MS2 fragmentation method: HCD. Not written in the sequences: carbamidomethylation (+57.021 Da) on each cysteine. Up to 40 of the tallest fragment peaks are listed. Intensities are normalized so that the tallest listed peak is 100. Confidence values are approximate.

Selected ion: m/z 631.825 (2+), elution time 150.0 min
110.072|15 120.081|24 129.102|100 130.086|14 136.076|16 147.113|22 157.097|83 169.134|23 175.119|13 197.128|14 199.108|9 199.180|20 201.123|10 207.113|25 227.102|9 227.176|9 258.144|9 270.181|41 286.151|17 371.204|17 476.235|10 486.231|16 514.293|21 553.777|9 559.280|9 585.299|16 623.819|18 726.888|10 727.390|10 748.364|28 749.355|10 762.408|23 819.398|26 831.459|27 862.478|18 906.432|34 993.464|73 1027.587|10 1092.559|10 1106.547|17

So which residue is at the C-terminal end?
Lysine, i.e. K.

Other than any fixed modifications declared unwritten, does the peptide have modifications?
Yes, it is modified: carbamylation on the N-terminus.

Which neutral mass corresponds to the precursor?
1261.635 Da = 2 × (m/z − 1.00728).

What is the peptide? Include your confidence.
1. [Carbamyl]-LLSSAYVDSHK | 99%

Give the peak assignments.
129.102 [a1]; 157.097 [b1]; 993.464 [y9]; 270.181 [b2]; 906.432 [y8]; 748.364 [y6]; 819.398 [y7]; 147.113 [y1]; 1106.547 [y10]; 371.204 [y3]; 585.299 [y5]; 486.231 [y4]; 136.076 [imm Y]; 110.072 [imm H]; 130.086 [y1-17]; 201.123 [int. LS]; 553.777 [y10^2+]